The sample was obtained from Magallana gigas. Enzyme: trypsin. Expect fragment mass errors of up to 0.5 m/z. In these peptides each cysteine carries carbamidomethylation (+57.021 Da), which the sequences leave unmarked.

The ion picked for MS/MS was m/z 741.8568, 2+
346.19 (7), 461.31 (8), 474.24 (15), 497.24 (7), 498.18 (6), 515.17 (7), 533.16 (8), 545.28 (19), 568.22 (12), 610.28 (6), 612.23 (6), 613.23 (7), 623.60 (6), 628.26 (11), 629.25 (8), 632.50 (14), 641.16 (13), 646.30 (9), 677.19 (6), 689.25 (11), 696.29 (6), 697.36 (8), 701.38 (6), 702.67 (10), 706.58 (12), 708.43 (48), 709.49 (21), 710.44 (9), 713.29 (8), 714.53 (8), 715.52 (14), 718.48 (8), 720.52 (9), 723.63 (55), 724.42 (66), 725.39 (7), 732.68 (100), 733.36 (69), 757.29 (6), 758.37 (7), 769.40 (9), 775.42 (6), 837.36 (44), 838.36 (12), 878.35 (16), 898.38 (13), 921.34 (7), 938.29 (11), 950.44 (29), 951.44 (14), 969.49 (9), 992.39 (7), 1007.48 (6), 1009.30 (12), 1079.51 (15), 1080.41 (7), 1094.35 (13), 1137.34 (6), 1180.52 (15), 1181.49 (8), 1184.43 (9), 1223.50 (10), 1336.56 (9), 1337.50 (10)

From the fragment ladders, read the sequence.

The precursor, m/z 741.8568 with charge state 2+, has neutral mass 1481.699 Da.

Reading the y ions from the C-terminus, with water plus a proton (19.018) as the start:
y 346.19: +327.17 = a gap (residues unknown)
y 474.24: +128.05 = K/Q
y 545.28: +71.04 = A
y 708.43: +163.15 = Y
y 837.36: +128.93 = E
y 950.44: +113.08 = L/I
y 1079.51: +129.07 = E
y 1180.52: +101.01 = T
Delta mass, final y ion to intact peptide (MH+): 302.19 = a gap (residues unknown)

The b ions, taken from the N-terminus, build up from a proton (1.007):
b 533.16: +532.15 = a gap (residues unknown)
b 646.30: +113.14 = L/I
b 775.42: +129.12 = E
b 938.29: +162.87 = Y
b 1009.30: +71.01 = A
b 1137.34: +128.04 = K/Q
b 1336.56: +199.22 = a gap consistent with A + K/Q
From the last b ion to the whole peptide (MH+ - H2O): 128.14 = K/Q

The steps fix [gap 302.19]TELEYA(K/Q)[gap 199.22](K/Q), where a mass stands for residues that they leave open. Leu and Ile weigh the same, so both are written L.

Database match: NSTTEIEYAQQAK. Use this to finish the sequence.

- NST: calculated 302.123, observed 302.19
- QA: calculated 199.096, observed 199.22
Calculated mass 1481.700 Da; observed 1481.699 Da.

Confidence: 99%
Marked peaks:
346.19 y3
474.24 y4
515.17 b5-H2O
533.16 b5
545.28 y5
628.26 b6-H2O
646.30 b6
708.43 y6
709.49 y6 13C
732.68 precursor-H2O++
757.29 b7-H2O
758.37 b7-NH3
775.42 b7
837.36 y7
838.36 y7 13C
921.34 b8-NH3
938.29 b8
950.44 y8
951.44 y8 13C
992.39 b9-NH3
1009.30 b9
1079.51 y9
1080.41 y9 13C
1137.34 b10
1180.52 y10
1181.49 y10 13C
1336.56 b12